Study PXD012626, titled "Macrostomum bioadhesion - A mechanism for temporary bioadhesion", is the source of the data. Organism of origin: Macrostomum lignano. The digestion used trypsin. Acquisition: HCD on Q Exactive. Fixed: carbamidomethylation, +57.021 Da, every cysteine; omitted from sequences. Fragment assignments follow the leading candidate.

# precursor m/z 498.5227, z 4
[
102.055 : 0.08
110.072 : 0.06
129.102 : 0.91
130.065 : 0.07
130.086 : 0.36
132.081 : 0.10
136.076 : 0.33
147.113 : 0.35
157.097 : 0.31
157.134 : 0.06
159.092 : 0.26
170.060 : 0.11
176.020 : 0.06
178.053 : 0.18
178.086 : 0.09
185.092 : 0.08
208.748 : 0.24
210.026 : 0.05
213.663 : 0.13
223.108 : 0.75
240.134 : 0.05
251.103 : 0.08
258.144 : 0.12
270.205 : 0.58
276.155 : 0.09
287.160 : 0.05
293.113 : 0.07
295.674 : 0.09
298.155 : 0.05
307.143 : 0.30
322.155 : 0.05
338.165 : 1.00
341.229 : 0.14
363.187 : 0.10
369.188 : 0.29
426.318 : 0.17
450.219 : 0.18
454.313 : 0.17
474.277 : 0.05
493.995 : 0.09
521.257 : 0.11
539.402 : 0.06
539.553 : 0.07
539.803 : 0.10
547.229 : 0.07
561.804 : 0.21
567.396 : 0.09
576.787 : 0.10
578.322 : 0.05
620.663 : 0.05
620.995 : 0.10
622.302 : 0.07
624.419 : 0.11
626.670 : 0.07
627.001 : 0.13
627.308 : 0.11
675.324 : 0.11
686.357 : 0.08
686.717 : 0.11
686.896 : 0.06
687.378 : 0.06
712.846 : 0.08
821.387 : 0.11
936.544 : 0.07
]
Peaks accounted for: 129.102 (y1-18) | 130.086 (y1-17) | 147.113 (y1) | 450.219 (y4) | 426.318 (a4) | 454.313 (b4) | 341.229 (b3) | 627.001 (y17^3+ M+1) | 258.144 (y2-18) | 675.324 (y12-18^2+) | 521.257 (y5) | 627.308 (y11^2+) | 624.419 (b6) | 363.187 (y3) | 576.787 (y10^2+) | 276.155 (y2) | 567.396 (b5) | 712.846 (y13^2+) | 102.055 (imm(E)) | 626.670 (y17^3+) | 622.302 (y6) | 157.134 (a2) | 539.402 (a5) | 578.322 (b10^2+)
Candidate: LARLIGNTCRITTASSEK 99%
Calculated mass: 1990.0630 Da; Intensity explained: 36%; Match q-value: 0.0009